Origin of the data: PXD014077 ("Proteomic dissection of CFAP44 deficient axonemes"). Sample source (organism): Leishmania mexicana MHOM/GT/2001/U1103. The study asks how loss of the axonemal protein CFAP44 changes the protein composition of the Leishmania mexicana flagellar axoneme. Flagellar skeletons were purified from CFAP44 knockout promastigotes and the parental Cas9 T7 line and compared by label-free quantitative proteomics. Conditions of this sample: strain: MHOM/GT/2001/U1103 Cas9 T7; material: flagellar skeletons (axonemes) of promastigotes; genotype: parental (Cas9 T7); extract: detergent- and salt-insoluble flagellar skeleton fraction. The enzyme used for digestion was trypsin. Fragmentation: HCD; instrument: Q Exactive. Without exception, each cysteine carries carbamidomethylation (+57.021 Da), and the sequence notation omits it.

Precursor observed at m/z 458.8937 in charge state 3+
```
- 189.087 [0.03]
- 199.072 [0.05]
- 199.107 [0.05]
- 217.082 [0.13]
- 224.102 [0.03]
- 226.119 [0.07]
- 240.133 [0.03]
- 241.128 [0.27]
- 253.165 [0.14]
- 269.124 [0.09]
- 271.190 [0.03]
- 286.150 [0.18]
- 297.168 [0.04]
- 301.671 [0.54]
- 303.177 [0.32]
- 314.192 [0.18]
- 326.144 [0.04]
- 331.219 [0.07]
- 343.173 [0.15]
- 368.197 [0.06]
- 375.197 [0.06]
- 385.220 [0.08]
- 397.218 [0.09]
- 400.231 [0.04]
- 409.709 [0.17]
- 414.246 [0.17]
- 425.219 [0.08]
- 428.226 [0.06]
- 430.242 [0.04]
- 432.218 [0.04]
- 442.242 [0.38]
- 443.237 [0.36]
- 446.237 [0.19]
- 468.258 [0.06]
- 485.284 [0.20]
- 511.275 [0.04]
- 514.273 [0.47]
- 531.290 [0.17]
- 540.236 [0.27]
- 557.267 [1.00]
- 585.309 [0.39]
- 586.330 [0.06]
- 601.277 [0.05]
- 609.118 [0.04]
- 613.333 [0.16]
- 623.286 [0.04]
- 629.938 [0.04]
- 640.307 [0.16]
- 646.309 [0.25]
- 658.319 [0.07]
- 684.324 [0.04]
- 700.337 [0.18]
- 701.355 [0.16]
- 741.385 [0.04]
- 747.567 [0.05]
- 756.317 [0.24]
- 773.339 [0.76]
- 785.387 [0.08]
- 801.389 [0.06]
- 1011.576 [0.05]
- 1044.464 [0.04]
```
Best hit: REGVDTDAAERR - 99%
Modified residues: none
Molecular formula: C53H91N21O22
Explained intensity: 69%
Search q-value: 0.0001
Taxon: Leishmania mexicana
Precursor neutral mass: 1373.659 Da
Assignments:
```
- 189.087 [0.03] internal-DT-CO
- 199.072 [0.05] internal-DT-H2O
- 199.107 [0.05] unassigned
- 217.082 [0.13] internal-DT
- 224.102 [0.03] unassigned
- 226.119 [0.07] unassigned
- 240.133 [0.03] unassigned
- 241.128 [0.27] unassigned
- 253.165 [0.14] unassigned
- 269.124 [0.09] b2-NH3
- 271.190 [0.03] unassigned
- 286.150 [0.18] b2
- 297.168 [0.04] unassigned
- 301.671 [0.54] y5^2
- 303.177 [0.32] unassigned
- 314.192 [0.18] y2-NH3
- 326.144 [0.04] b3-NH3
- 331.219 [0.07] y2
- 343.173 [0.15] b3
- 368.197 [0.06] unassigned
- 375.197 [0.06] unassigned
- 385.220 [0.08] unassigned
- 397.218 [0.09] unassigned
- 400.231 [0.04] unassigned
- 409.709 [0.17] y7^2
- 414.246 [0.17] a4
- 425.219 [0.08] b4-NH3
- 428.226 [0.06] internal-AAER
- 430.242 [0.04] unassigned
- 432.218 [0.04] unassigned
- 442.242 [0.38] b4
- 443.237 [0.36] y3-NH3
- 446.237 [0.19] unassigned
- 468.258 [0.06] unassigned
- 485.284 [0.20] unassigned
- 511.275 [0.04] unassigned
- 514.273 [0.47] y4-NH3
- 531.290 [0.17] y4
- 540.236 [0.27] b5-NH3
- 557.267 [1.00] b5
- 585.309 [0.39] y5-NH3
- 586.330 [0.06] unassigned
- 601.277 [0.05] y11-NH3^2
- 609.118 [0.04] unassigned
- 613.333 [0.16] unassigned
- 623.286 [0.04] unassigned
- 629.938 [0.04] unassigned
- 640.307 [0.16] b6-H2O
- 646.309 [0.25] unassigned
- 658.319 [0.07] b6
- 684.324 [0.04] unassigned
- 700.337 [0.18] y6-NH3
- 701.355 [0.16] unassigned
- 741.385 [0.04] unassigned
- 747.567 [0.05] unassigned
- 756.317 [0.24] b7-NH3
- 773.339 [0.76] b7
- 785.387 [0.08] unassigned
- 801.389 [0.06] y7-NH3
- 1011.576 [0.05] unassigned
- 1044.464 [0.04] b10
```